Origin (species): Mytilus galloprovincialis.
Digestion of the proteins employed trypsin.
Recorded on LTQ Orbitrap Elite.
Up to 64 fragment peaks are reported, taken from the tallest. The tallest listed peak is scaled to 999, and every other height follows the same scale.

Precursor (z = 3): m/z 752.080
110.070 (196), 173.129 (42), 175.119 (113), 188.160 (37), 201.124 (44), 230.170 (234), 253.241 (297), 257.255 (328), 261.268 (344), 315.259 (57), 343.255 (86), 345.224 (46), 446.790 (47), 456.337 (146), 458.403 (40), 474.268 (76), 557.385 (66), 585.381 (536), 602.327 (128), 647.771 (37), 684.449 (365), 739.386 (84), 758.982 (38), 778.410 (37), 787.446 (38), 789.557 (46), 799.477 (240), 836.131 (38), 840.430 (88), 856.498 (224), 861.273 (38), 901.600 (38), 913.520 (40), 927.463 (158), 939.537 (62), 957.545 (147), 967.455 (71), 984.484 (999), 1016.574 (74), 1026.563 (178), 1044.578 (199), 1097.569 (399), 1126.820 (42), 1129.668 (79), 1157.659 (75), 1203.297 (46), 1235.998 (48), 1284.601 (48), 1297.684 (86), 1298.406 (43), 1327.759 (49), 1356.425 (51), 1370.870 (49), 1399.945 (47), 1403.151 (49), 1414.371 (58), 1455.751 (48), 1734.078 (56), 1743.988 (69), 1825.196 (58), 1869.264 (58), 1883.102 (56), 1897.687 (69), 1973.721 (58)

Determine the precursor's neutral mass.
By the relation M = (m/z − 1.00728) × 3, M is 2253.218 Da.

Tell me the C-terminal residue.
Arginine, R.

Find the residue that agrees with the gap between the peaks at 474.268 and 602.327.
They sit 128.059 apart, and that matches glutamine (Q) (residue mass 128.059).

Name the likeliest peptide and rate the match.
(tmt)-ILEVN(deam)GTSLIGSTHQEAVR [very high]

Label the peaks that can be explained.
984.484 y9, 585.381 b3, 1097.569 y10, 684.449 b4, 799.477 b5, 230.170 tag ion, 856.498 b6, 1044.578 b8, 110.070 immonium H, 1026.563 b8-H2O, 927.463 y8, 957.545 b7, 456.337 b2, 602.327 y5, 175.119 y1, 840.430 y7, 343.255 b1, 1297.684 y12, 739.386 y6, 1129.668 a9, 474.268 y4, 1157.659 b9, 967.455 y9-NH3, 557.385 a3, 939.537 b7-H2O, 315.259 a1, 1327.759 b11, 1455.751 y14, 345.224 y3, 201.124 int(SL), 173.129 int(SL-CO)

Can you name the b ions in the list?
b1, b2, b3, b4, b5, b6, b7, b8, b9 and b11.

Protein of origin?
Protein scribble (MGAL_10B085492, A0A8B6F0T3), residues 1090 to 1108.

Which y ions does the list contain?
y1, y3, y4, y5, y6, y7, y8, y9, y10, y12 and y14.